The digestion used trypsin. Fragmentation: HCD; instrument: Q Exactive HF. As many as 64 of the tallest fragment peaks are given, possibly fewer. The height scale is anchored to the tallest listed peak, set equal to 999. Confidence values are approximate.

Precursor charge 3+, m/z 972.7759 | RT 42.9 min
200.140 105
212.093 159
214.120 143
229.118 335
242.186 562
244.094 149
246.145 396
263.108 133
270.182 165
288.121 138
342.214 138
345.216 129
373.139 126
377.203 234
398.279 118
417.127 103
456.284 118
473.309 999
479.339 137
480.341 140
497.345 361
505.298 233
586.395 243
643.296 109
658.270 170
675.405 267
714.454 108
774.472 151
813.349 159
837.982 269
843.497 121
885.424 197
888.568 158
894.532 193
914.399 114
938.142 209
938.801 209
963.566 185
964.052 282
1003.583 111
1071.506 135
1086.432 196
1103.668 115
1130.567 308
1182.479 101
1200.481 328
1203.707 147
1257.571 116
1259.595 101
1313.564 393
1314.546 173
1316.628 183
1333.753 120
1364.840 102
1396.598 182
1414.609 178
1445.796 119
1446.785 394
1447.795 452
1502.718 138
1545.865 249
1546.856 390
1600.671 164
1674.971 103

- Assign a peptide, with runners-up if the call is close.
  STDGSVEHTGDNLTGEGEGDDEQIKVNL, 0.99

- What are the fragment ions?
  246.145 y2 | 345.216 y3 | 473.309 y4 | 586.395 y5 | 714.454 y6 | 843.497 y7 | 1130.567 y10 | 1259.595 y11 | 1316.628 y12 | 1502.718 y14 | 813.349 b8 | 914.399 b9 | 1086.432 b11 | 1200.481 b12 | 1313.564 b13 | 1414.609 b14 | 1600.671 b16 | 229.118 y2-NH3 | 456.284 y4-NH3 | 658.270 b7-H2O | 1182.479 b12-H2O | 1396.598 b14-H2O | 244.094 internal GEG | 288.121 internal TGE | 342.214 internal KVN | 373.139 internal DEQ | 417.127 internal EGDD

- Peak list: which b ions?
  b8, b9, b11, b12, b13, b14 and b16.

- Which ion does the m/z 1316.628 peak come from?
  It is y12 at m/z 1316.628: the last 12 residues (GEGDDEQIKVNL), charge 1+.

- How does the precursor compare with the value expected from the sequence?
  The error is +5.3 ppm, given a calculated m/z of 972.7708.